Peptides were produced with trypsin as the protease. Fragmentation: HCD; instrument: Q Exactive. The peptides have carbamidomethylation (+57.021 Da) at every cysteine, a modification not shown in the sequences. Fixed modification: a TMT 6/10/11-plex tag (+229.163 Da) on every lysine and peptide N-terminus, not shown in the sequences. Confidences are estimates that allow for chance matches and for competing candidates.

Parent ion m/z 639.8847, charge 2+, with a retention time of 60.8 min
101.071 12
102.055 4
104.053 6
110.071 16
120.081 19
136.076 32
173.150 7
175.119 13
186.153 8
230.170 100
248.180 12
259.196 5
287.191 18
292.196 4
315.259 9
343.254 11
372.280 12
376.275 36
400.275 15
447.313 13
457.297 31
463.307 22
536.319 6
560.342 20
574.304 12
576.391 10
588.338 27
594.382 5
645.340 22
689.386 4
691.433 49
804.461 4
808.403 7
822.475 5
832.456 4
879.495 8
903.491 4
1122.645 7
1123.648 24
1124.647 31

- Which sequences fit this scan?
  1) GLGMPFAK (firm)

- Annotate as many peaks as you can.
  immonium M 104.053, immonium F 120.081, intact tag 230.170, a1 259.196, b1 287.191, a2 372.280, y1 376.275, b2 400.275, y2 447.313, b3 457.297, a4 560.342, b4 588.338, y3 594.382, y4 691.433, a6 804.461, y5 822.475, b6 832.456, y6 879.495, b7 903.491

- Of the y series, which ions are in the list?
  y1, y2, y3, y4, y5 and y6.